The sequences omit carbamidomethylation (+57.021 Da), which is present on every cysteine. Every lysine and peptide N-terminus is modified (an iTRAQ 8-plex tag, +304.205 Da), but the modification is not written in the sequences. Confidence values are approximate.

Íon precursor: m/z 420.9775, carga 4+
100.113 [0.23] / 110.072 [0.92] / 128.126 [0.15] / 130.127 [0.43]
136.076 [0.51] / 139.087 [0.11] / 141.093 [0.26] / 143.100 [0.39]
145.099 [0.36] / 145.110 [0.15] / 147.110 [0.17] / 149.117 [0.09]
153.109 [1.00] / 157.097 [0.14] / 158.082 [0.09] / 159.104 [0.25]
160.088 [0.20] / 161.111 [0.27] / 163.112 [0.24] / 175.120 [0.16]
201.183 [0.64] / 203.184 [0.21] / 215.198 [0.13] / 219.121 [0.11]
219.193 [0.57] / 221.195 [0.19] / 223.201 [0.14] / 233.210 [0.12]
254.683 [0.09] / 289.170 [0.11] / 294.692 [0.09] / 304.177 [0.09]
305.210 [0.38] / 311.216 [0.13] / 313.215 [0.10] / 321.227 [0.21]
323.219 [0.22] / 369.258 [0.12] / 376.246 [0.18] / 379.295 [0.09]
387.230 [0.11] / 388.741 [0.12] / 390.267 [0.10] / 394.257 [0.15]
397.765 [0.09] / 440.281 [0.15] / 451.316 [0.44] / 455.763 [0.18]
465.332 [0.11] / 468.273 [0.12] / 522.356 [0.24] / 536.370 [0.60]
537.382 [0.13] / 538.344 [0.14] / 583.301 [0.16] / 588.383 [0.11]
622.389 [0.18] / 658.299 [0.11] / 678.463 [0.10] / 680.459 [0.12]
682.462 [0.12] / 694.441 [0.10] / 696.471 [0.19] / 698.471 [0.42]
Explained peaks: y1 (451.316) | y2 (588.383) | y2^2 (294.692) | y4^2 (387.230) | y5^2 (455.763) | y5^3 (304.177) | b1 (468.273) | b2 (583.301) | a1 (440.281) | H immonium (110.072) | Y immonium (136.076) | cleaved tag (305.210)
Proposed peptide: YDSTHGQHK (99%)
PTMs: only the fixed ones | Chemical formula: C59[13C]14H113N21[15N]2O22 | Calculated mass: 1679.8841 Da | Precursor mass error: -1.9 ppm | Precursor neutral mass: 1679.881 Da | Order taken from the database: S3-T4, G6-Q7

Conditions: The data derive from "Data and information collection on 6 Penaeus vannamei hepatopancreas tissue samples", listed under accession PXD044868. Taxon: Penaeus vannamei. Experimental condition: material: hepatopancreas; treatment: white spot syndrome virus infection; time: 12 h post infection. Digestion protease: trypsin. Measured on Q Exactive HF.